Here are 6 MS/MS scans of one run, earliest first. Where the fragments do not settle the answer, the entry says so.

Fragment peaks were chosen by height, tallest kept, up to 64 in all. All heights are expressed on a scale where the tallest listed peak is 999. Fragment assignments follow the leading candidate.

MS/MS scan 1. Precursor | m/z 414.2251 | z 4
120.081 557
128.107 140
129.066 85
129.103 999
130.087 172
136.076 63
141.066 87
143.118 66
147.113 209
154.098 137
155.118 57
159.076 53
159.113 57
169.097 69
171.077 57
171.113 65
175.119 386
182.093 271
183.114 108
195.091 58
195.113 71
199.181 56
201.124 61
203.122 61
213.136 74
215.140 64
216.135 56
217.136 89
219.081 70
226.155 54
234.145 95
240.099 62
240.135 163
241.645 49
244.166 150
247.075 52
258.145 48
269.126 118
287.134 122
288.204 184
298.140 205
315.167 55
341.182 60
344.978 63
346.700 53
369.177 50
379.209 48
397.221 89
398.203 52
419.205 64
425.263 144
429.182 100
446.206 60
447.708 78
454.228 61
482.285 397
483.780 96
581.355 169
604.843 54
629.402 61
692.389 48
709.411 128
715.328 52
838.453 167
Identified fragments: 175.12 y1 +R, 288.20 y2 +I, 425.26 y3 +H, 213.14 y3²⁺, 482.29 y4 +G, 241.65 y4²⁺, 581.36 y5 +V, 709.41 y6 +Q, 838.45 y7 +E, 483.78 y8²⁺ +K, 604.84 y10²⁺ +LE, 315.17 b3 +KAD, 446.21 b4 +M, 692.39 y6-NH3, 346.70 y6-NH3²⁺, 183.11 b2-NH3, 298.14 b3-NH3, 429.18 b4-NH3
Call: KADMLEKEQVGHIR
ID confidence: 0.99
Elemental formula: C70H120N22O22S | Error: +2.7 ppm | Intensity explained: 32%

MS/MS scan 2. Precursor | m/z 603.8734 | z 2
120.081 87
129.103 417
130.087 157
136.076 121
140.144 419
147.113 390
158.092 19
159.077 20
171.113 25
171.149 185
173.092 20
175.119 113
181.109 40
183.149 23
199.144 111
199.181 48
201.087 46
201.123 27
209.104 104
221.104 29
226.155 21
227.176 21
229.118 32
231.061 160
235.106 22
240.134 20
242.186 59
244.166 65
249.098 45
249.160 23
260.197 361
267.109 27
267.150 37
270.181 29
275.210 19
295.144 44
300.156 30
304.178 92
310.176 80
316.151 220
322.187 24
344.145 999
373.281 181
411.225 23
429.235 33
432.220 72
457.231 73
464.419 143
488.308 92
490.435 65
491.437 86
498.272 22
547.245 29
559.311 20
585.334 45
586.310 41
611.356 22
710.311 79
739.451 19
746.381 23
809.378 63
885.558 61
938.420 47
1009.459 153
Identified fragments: 147.11 y1 +K, 275.21 y2 +K, 885.56 y8, 209.10 b2 +HA, 322.19 b3 +L, 129.10 y1-H2O, 130.09 y1-NH3, 304.18 b3-H2O, 181.11 a2, 120.08 immonium F
Call: HALPPGFVLKK
ID confidence: 0.90
Elemental formula: C59H95N15O12 | Error: +3.1 ppm | Intensity explained: 22%
Likely interfering peptide: VVAEVYDQER (2+), giving 175.12 y1, 199.14 b2, 270.18 b3, 432.22 y3, 547.25 y4, 710.31 y5, 809.38 y6, 938.42 y7, 1009.46 y8

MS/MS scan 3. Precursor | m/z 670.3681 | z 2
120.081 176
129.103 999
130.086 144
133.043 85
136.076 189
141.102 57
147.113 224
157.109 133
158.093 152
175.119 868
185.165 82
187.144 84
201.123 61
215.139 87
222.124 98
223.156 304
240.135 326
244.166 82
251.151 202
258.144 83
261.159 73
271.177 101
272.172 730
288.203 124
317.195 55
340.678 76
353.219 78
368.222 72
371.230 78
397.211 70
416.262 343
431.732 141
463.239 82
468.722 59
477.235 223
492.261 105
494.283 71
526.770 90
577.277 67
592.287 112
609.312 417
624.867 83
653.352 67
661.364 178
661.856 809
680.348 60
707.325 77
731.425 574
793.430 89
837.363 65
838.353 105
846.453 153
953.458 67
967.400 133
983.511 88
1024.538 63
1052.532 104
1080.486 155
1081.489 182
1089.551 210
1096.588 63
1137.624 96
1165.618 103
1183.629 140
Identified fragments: 175.12 y1 +R, 288.20 y2 +I, 731.43 y6, 846.45 y7 +D, 983.51 y8 +H, 492.26 y8²⁺, 1096.59 y9 +L, 1183.63 y10 +S, 494.28 b4, 609.31 b5 +D, 680.35 b6 +A, 340.68 b6²⁺, 793.43 b7 +L, 953.46 b8 +C[Carbamidomethyl], 477.24 b8²⁺, 1052.53 b9 +V, 526.77 b9²⁺, 1165.62 b10 +I, 157.11 y1-H2O, 158.09 y1-NH3, 271.18 y2-NH3, 592.29 b5-NH3, 468.72 b8-NH3²⁺, 1024.54 a9, 1137.62 a10, 661.36 prec-H2O²⁺, 661.86 prec-NH3²⁺, 201.12 internal SL, 223.16 internal LH-CO, 251.15 internal LH, 133.04 immonium C(cam)
Call: RSLHDALC[Carbamidomethyl]VIR
ID confidence: 0.50
Also possible: RSIHDALC[Carbamidomethyl]VIR (0.50)
These differ only by I and L, which have the same mass.
Likely interfering peptide: EKLEMEMEAAR (2+), giving 258.14 b2, 317.20 y3, 371.23 b3, 577.28 y5, 837.36 y7

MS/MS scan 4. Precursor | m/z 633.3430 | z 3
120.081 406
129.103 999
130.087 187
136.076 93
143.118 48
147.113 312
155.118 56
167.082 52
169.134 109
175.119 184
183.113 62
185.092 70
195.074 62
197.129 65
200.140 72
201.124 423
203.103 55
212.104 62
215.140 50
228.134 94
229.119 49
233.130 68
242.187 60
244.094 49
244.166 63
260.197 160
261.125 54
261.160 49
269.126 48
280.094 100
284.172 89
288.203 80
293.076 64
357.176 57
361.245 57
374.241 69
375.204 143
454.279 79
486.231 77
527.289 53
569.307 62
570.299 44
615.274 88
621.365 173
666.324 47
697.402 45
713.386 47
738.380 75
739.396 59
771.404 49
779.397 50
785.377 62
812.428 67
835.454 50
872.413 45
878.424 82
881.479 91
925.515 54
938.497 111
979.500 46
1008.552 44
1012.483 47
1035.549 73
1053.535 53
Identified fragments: 147.11 y1 +K, 260.20 y2 +I, 454.28 y4 +GH, 569.31 y5 +D, 697.40 y6 +K, 812.43 y7 +D, 925.52 y8 +L, 771.40 y13²⁺, 835.45 y14²⁺ +K, 229.12 b2 +DI, 713.39 b6, 129.10 y1-H2O, 130.09 y1-NH3, 242.19 y2-H2O, 1008.55 y9-CH4SO, 201.12 a2, 357.18 internal LEN
Call: DIKLENLM[Oxidation]LDKDGHIK
ID confidence: 0.75
Also possible: DLKLENLM[Oxidation]LDKDGHIK (0.25)
These differ only by I and L, which have the same mass.

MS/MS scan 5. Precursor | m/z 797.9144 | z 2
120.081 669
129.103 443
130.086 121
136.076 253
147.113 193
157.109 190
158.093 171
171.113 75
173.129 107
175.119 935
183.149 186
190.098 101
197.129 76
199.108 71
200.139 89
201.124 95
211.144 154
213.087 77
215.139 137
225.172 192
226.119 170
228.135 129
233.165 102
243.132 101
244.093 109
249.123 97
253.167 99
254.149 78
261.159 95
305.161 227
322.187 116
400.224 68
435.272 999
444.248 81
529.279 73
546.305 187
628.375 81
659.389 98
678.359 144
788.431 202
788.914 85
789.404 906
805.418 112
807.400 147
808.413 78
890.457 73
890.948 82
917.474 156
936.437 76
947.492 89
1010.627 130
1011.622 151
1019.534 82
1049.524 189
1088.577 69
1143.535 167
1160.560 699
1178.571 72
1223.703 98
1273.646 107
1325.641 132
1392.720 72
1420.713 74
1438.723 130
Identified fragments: 175.12 y1 +R, 322.19 y2 +F, 435.27 y3 +L, 678.36 y5 +QD, 807.40 y6 +E, 936.44 y7 +E, 1049.52 y8 +L, 1178.57 y9 +E, 1325.64 y10 +F, 1438.72 y11 +L, 546.31 b4, 659.39 b5 +L, 788.43 b6 +E, 917.47 b7 +E, 1160.56 b9 +QD, 1273.65 b10 +L, 1420.71 b11 +F, 157.11 y1-H2O, 158.09 y1-NH3, 305.16 y2-NH3, 253.17 b2-NH3, 529.28 b4-NH3, 1143.54 b9-NH3, 1392.72 a11, 788.91 prec-H2O²⁺, 789.40 prec-NH3²⁺, 215.14 internal EL-CO, 233.17 internal LF-CO, 243.13 internal EL, 244.09 internal QD, 261.16 internal LF, 120.08 immonium F
Call: RLFELEEQDLFR
ID confidence: 0.99
Elemental formula: C72H111N19O22 | Error: -0.5 ppm | Intensity explained: 66%

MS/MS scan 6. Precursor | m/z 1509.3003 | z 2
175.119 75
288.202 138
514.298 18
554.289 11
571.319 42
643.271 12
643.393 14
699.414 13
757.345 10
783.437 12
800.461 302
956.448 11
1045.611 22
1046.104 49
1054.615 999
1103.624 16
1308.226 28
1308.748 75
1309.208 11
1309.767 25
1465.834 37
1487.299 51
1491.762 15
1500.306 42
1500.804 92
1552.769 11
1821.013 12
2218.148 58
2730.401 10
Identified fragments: 175.12 y1 +R, 288.20 y2 +I, 514.30 y4 +PE, 571.32 y5 +G, 699.41 y6 +K, 800.46 y7 +T, 1465.83 y14, 1054.62 y19²⁺, 1552.77 b14, 2218.15 b21, 2730.40 b26, 554.29 y5-NH3, 783.44 y7-NH3, 1045.61 y19-H2O²⁺, 1046.10 y19-NH3²⁺, 1103.62 y20-NH3²⁺, 1500.31 prec-H2O²⁺, 643.39 internal PILYR, 1500.80 prec-H2O²⁺ iso1
Call: TATESFASDPILYRPVAVALDTKGPEIR
ID confidence: 0.90
Elemental formula: C135H217N35O43 | Error: -0.3 ppm | Intensity explained: 89%

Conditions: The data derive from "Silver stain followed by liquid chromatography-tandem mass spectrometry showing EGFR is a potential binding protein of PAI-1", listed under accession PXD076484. Biological source: Homo sapiens. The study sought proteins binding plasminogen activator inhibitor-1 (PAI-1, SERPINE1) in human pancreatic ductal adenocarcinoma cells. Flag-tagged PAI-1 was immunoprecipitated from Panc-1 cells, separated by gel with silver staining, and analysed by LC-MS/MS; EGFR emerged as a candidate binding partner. The sample: strain: Panc-1; material: pancreatic ductal adenocarcinoma cells; treatment: pull-down with bait Flag-PAI-1; extract: anti-Flag immunoprecipitate. Proteins were digested with trypsin. Instrument = Q Exactive Plus; fragmentation = HCD.